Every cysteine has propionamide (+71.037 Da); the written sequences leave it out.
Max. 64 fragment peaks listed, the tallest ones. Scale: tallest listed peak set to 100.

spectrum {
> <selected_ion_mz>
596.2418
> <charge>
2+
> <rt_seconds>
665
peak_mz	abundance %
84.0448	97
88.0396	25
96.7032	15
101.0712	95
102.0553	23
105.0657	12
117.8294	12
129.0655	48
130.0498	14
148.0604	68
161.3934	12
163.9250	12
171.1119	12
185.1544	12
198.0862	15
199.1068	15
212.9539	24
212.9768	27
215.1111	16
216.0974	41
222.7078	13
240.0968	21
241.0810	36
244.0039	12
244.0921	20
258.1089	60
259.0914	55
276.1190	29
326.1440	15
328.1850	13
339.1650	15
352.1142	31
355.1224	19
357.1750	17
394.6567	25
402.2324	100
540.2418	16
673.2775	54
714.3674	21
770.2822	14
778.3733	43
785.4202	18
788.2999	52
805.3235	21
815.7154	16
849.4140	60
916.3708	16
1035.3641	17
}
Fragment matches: {"imm. E-18": 84.0448, "imm. Q": 101.0712, "y1": 148.0604, "y2-18": 258.1089, "y2-17": 259.0914, "b7": 673.2775, "b8": 788.2999, "y2": 276.1190, "imm. D": 88.0396, "imm. E": 102.0553, "b4": 357.1750, "b6-18": 540.2418, "b9": 916.3708, "b2": 199.1068, "b4-18": 339.1650, "y1-18": 130.0498, "b8-18": 770.2822, "a2": 171.1119}
Top candidate: TPSASNDDQQE (0.99)
Modified residues: none | Chemical formula: C45H70N14O24 | Calculated monoisotopic mass: 1190.4687 Da | Error: +0.3 ppm | Share of listed intensity explained: 47% | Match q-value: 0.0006 | Precursor neutral mass: 1190.469 Da | Order not shown by the fragments: T1-P2, S3-A4, S5-D7
Further peaks fit a co-eluting peptide: GASQAGM[+15.9949]TAPGTK/2 at m/z 596.78, with b2 129.0655, b3 216.0974, y4 402.2324, y8 778.3733, y9 849.4140

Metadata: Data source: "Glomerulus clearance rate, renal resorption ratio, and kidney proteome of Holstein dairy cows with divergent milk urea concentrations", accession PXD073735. Biological source: Bos taurus. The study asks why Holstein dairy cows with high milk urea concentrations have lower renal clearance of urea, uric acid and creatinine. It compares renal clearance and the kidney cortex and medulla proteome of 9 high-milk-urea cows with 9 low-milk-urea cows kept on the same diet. Sample conditions: strain: German Holstein; material: kidney cortex and medulla; medium: total mixed ration, 15% crude protein. Proteins were subjected to digestion with trypsin. Instrument: Q Exactive HF.